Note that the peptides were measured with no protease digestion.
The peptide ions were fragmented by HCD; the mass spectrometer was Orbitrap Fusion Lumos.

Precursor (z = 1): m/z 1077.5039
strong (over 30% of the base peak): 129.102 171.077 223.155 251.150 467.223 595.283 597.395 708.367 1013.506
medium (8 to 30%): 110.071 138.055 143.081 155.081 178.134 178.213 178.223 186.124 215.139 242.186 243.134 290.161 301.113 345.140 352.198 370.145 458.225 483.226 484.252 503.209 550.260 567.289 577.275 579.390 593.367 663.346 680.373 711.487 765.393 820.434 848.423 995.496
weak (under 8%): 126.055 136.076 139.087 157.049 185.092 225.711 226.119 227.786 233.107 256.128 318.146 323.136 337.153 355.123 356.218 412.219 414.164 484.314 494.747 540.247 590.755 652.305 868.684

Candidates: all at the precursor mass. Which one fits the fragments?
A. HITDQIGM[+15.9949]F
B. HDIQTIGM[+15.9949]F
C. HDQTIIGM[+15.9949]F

It is A, HITDQIGM[+15.9949]F. Matched b and y ions by option: 8 for A, 5 for B and 5 for C.

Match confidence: 0.99
Fragment matches:
- 110.07: imm H
- 223.16: a2+
- 251.15: b2+
- 318.15: internal IGM[+15.9949]
- 345.14: internal TDQ
- 352.20: b3+
- 370.15: y3+
- 458.23: internal ITDQ
- 467.22: b4+
- 483.23: y4+
- 567.29: a5+
- 577.28: b5-H2O+
- 595.28: b5+
- 680.37: a6+
- 708.37: b6+
- 765.39: b7+
- 848.42: b8-CH4SO+
- 1013.51: p-CH4SO+